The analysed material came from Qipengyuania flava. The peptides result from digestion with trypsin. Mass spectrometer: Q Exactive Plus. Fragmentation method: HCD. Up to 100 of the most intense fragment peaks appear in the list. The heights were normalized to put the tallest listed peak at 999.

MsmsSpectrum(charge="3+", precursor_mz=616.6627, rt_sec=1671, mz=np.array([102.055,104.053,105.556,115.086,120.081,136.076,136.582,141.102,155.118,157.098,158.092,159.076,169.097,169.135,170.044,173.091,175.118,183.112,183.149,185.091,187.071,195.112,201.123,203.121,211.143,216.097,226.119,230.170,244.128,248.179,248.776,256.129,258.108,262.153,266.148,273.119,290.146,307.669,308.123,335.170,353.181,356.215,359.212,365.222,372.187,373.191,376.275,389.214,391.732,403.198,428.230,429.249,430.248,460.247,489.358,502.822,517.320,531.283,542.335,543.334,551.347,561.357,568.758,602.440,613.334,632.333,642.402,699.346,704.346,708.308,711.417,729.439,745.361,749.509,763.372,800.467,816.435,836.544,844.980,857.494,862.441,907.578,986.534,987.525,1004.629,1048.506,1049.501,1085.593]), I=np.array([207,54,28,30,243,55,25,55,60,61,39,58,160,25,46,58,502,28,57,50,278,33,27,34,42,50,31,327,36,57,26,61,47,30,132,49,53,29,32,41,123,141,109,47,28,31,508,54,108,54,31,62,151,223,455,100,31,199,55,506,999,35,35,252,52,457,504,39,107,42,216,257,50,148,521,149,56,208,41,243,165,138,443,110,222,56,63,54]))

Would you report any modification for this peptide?
Yes. Mods: a TMT 6/10/11-plex tag on the N-terminus.

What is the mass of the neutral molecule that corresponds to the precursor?
Evaluating 3 × (m/z − 1.00728) gives 1846.966 Da.

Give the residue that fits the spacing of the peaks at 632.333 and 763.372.
The gap equals 131.039 and corresponds to methionine (M), which has a residue mass of 131.040.

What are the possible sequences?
{"[+229.1629]-EALVSAGEVMTAAVDR": "99%"}

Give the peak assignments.
175.118 (y1 +R) | 290.146 (y2 +D) | 389.214 (y3 +V) | 195.112 (y3(2+)) | 460.247 (y4 +A) | 531.283 (y5 +A) | 266.148 (y5(2+)) | 632.333 (y6 +T) | 763.372 (y7 +M) | 862.441 (y8 +V) | 1048.506 (y10 +GE) | 359.212 (b1 +[+229.1629]-E) | 430.248 (b2 +A) | 543.334 (b3 +L) | 642.402 (b4 +V) | 729.439 (b5 +S) | 800.467 (b6 +A) | 857.494 (b7 +G) | 986.534 (b8 +E) | 1085.593 (b9 +V) | 158.092 (y1-17) | 273.119 (y2-17) | 372.187 (y3-17) | 307.669 (y6-18(2+)) | 745.361 (y7-18) | 373.191 (y7-18(2+)) | 711.417 (b5-18) | 159.076 (internal SA) | 173.091 (internal TA) | 187.071 (internal GE) | 216.097 (internal SAG) | 226.119 (internal TAA-18) | 244.128 (internal TAA) | 258.108 (internal AGE) | 403.198 (internal VMTA) | 102.055 (imm. E) | 104.053 (imm. M) | 230.170 (intact tag) | 1049.501 (y10 M+1)

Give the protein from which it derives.
1-deoxy-D-xylulose 5-phosphate reductoisomerase (dxr, A0A3T1CI26), residues 124 to 139.

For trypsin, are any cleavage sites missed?
Missed cleavages: none.